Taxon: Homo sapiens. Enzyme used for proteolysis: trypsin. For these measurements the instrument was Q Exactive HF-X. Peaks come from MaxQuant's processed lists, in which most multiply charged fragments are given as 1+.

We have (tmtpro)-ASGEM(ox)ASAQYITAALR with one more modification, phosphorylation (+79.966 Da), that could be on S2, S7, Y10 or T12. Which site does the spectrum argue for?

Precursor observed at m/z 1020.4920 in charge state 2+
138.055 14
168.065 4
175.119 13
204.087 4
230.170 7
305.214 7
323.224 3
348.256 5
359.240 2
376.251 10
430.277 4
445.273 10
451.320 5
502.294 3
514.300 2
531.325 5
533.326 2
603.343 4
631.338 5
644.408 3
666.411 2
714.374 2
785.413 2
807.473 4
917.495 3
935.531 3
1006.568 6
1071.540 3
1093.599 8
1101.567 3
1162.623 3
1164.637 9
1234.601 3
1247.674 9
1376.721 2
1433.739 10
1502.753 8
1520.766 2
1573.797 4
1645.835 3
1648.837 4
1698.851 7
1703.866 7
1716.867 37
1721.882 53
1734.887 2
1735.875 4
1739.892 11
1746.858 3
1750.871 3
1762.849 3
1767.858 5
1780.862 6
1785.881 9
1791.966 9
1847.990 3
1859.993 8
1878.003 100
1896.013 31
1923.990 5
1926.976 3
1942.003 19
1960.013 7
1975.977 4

With the modification on S2 there is a fit to y10 at 1093.599 and y11 at 1164.637; with it on S7 there is not. Modification at S2 explains y9 at 1006.568, y10 at 1093.599 and y11 at 1164.637; modification at Y10 does not. The signal assigned to y9 at 1006.568, y10 at 1093.599 and y11 at 1164.637 is compatible with S2 and not with T12. Result: site S2, (tmtpro)-AS(ph)GEM(ox)ASAQYITAALR.

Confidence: firm
Annotation: 175.119 is y1; 445.273 is b2-H3PO4; 1433.739 is y14-CH4SO; 376.251 is b1; 1164.637 is y11; 1247.674 is y12-CH4SO; 1093.599 is y10; 305.214 is tag ion; 1006.568 is y9; 531.325 is y5; 631.338 is b4-H3PO4; 348.256 is a1; 807.473 is y7; 430.277 is y4; 935.531 is y8; 644.408 is y6; 502.294 is b3-H3PO4; 514.300 is y5-NH3; 359.240 is y3; 1376.721 is y13-CH4SO